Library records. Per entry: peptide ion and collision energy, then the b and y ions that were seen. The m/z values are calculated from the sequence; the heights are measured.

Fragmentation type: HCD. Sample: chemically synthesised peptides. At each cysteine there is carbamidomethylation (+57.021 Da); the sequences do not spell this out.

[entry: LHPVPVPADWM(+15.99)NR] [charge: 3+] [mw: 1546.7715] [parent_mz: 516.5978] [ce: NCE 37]
peak_mz    abundance  ion
175.1190   11         y1
224.1394   1          b4++
251.1503   85         b2
272.6657   14         b5++
289.1619   9          y2
311.6419   1          y4++
348.2030   15         b3
436.1973   13         y3
447.2714   100        b4
453.2003   23         y7++
544.3242   24         b5
622.2766   29         y4
643.3926   38         b6
737.3035   37         y5
808.3406   33         y6
905.3934   29         y7
926.5094   1          b9
1101.5146  1          y9
$$$$

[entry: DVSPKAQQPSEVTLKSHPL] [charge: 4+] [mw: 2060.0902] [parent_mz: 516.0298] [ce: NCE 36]
peak_mz    abundance  ion
132.1019   13         y1
215.1026   32         b2
229.1547   100        y2
302.1347   7          b3
347.7159   2          y6++
366.2136   12         y3
398.2398   6          y7++
403.2276   2          y11+++
427.7220   2          b8++
447.7740   7          y8++
453.2456   10         y4
512.2790   15         y14+++
512.2953   15         y9++
554.9773   6          y15+++
555.8113   6          y10++
581.3406   18         y5
587.3282   16         y16+++
604.3377   30         y11++
616.3389   22         y17+++
694.4246   11         y6
726.3781   5          b7
732.3963   2          y13++
767.9149   3          y14++
795.4723   23         y7
831.9623   4          y15++
894.5407   8          y8
1023.5833  4          y9
1110.6154  3          y10
1207.6681  4          y11
$$$$

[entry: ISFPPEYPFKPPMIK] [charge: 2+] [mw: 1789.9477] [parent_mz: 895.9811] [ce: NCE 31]
peak_mz    abundance  ion
147.1128   4          y1
201.1234   3          b2
260.1969   4          y2
479.2831   3          y8++
488.2901   4          y4
560.8148   3          y9++
585.3429   41         y5
673.8625   16         y11++
722.3889   100        y12++
795.9231   5          y13++
834.4033   2          b7
860.5063   2          y7
957.5590   23         y8
1120.6223  9          y9
1249.6649  4          y10
1346.7177  23         y11
1443.7705  12         y12
$$$$

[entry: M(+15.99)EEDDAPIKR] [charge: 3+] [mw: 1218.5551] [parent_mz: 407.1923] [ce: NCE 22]
peak_mz    abundance  ion
175.1190   3          y1
208.6526   1          y3++
257.1790   42         y4++
277.0853   11         b2
292.6976   100        y5++
303.2139   6          y2
350.2110   20         y6++
406.1279   5          b3
407.7245   34         y7++
416.2980   10         y3
472.2458   62         y8++
513.3508   28         y4
521.1548   5          b4
536.7671   27         y9++
584.3879   3          y5
636.1818   20         b5
699.4148   2          y6
707.2189   3          b6
814.4418   1          y7
$$$$

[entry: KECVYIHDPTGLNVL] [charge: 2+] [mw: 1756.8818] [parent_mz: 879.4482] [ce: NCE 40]
peak_mz    abundance  ion
132.1019   6          y1
231.1703   16         y2
258.1448   26         b2
418.1755   18         b3
465.7287   16         b7++
483.2562   39         y9++
517.2439   24         b4
523.2422   100        b8++
571.7686   6          b9++
622.2924   7          b10++
650.8032   21         b11++
680.3073   29         b5
707.3452   7          b12++
713.4192   7          y7
764.3666   5          b13++
793.3913   43         b6
930.4502   24         b7
1045.4772  45         b8
1300.5990  3          b11
$$$$

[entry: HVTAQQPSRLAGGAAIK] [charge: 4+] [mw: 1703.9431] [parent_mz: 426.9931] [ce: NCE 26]
peak_mz    abundance  ion
147.1128   8          y1
237.1346   12         b2
258.6606   1          y6++
260.1969   3          y2
269.1426   10         b5++
331.2340   2          y3
333.1719   1          b6++
338.1823   10         b3
347.5452   9          y11+++
402.2711   1          y4
409.2194   23         b4
459.2926   1          y5
472.2878   5          y10++
516.3140   5          y6
520.8142   100        y11++
537.2780   21         b5
559.8069   1          b10++
584.8435   8          y12++
587.3511   1          y7
665.3365   2          b6
1005.5225  1          b9
$$$$

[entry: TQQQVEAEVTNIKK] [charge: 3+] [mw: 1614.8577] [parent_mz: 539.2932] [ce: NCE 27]
peak_mz    abundance  ion
147.1128   11         y1
230.1135   77         b2
251.6710   1          y4++
275.2078   9          y2
302.1949   5          y5++
351.7291   12         y6++
358.1721   11         b3
388.2918   4          y3
416.2504   7          y7++
451.7689   19         y8++
486.2307   22         b4
502.3347   10         y4
516.2902   16         y9++
565.8244   19         y10++
585.2991   20         b5
603.3824   43         y5
629.8537   24         y11++
693.8830   100        y12++
702.4509   32         y6
714.3417   12         b6
757.9123   6          y13++
785.3788   6          b7
831.4935   21         y7
902.5306   28         y8
914.4214   8          b8
1031.5731  14         y9
1130.6416  7          y10
1258.7002  1          y11
1341.6644  1          b12
$$$$

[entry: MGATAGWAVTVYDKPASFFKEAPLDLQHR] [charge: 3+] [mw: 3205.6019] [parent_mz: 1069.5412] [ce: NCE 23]
peak_mz    abundance  ion
175.1190   17         y1
260.1064   9          b3
361.1540   10         b4
432.1911   12         b5
553.3205   28         y4
675.2919   14         b7
677.3673   9          y11++
746.3290   20         b8
845.3975   15         b9
878.4625   54         y15++
878.4843   54         y7
942.5099   41         y16++
949.5214   28         y8
1000.0234  16         y17++
1078.5640  27         y9
1081.5551  71         y18++
1129.5511  8          b21++
1131.0894  40         y19++
1165.0697  27         b22++
1181.6132  54         y20++
1231.1473  63         y21++
1266.6659  100        y22++
1359.7056  16         y23++
1388.2163  57         y24++
1423.7349  25         y25++
1474.2587  8          y26++
1538.2880  9          y28++
$$$$

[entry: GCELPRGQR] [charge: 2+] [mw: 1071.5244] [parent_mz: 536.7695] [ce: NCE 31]
peak_mz    abundance  ion
175.1190   67         y1
218.0594   46         b2
307.1801   36         y5++
347.1020   100        b3
360.1990   14         y3
363.7221   85         y6++
428.2434   12         y7++
613.3528   16         y5
898.4200   37         b8
$$$$